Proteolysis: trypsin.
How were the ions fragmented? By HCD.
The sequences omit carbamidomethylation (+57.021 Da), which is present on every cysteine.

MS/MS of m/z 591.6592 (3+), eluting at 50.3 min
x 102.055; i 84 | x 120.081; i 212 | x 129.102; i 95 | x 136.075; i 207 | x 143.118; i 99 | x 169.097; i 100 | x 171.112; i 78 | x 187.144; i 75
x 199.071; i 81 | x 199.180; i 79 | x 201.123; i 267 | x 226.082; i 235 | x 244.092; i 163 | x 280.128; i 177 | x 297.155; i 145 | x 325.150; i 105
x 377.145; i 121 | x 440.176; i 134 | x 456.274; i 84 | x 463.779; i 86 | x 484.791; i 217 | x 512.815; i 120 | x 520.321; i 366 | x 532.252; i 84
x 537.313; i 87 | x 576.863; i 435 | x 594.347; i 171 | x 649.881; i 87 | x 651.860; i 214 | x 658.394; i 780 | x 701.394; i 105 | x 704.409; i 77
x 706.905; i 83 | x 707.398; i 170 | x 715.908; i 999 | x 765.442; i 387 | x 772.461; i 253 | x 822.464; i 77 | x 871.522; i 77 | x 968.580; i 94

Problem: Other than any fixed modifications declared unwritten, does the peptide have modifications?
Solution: No, none.

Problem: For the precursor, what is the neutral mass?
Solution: 1771.956 Da, calculated as (m/z − 1.00728) × 3.

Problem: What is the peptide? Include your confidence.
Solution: ENVDYIIQELRRPK [confident]

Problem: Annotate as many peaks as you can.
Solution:
a1	102.055
y1-18	129.102
imm(Y)	136.075
b2-18	226.082
b2	244.092
b3-18	325.150
b4-18	440.176
y7^2	463.779
y8^2	520.321
y9^2	576.863
y10-17^2	649.881
y10^2	658.394
y11-18^2	706.905
y11-17^2	707.398
y11^2	715.908
y12^2	765.442
y13^2	822.464

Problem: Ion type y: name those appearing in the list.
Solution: y7, y8, y9, y10, y11, y12 and y13.

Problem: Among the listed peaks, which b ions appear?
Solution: b2.

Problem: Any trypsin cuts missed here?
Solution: Cleavage did not occur after R11; the total is 1.

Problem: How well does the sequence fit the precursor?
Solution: Error -1.3 ppm vs. calculated m/z 591.6600.